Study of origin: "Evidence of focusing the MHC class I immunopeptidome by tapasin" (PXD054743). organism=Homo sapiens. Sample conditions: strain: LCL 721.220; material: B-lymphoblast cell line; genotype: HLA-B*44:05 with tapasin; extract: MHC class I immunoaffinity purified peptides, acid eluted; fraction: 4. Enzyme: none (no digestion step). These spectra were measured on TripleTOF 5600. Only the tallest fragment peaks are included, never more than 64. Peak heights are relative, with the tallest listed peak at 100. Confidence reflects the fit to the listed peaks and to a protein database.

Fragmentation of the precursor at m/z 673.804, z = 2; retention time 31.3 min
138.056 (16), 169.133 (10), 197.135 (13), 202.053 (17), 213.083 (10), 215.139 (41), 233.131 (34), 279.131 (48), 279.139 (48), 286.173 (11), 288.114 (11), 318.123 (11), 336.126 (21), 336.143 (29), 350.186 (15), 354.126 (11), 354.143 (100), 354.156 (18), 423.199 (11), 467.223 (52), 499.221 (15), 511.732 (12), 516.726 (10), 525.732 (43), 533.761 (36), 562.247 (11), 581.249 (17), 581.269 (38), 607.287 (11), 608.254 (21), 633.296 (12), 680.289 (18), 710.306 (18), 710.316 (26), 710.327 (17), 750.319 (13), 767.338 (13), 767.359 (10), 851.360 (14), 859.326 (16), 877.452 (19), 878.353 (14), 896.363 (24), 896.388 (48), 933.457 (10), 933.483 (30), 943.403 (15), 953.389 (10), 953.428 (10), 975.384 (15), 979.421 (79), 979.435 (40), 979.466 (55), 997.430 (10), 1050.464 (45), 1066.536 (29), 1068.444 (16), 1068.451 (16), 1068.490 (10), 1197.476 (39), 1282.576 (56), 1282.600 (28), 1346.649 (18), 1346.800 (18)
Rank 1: SEHINEGETAM[Oxidation]L
Chance of being right: 0.99
Mods: oxidation on M11; Backbone bonds with an ion: 9 of 11; Source protein: Basigin (BSG, P35613); Species: Homo sapiens; Observed mass: 1345.593 Da; Stretches of unproven order: S1-H3
Assignments: b3 = 354.143, b9-H2O = 979.421, b4 = 467.223, y2 = 279.139, b10-H2O = 1050.464, b10-H2O 2+ = 525.732, y2-CH4SO = 215.139, b11-H2O = 1197.476, b5 = 581.269, b8 = 896.363, b3-H2O = 336.126, b11 2+ = 608.254, b6 = 710.306, b10 = 1068.451, b9 2+ = 499.221, b8-H2O = 878.353, b7 = 767.338, b7-NH3 = 750.319, y5-H2O = 562.247, b9 = 997.430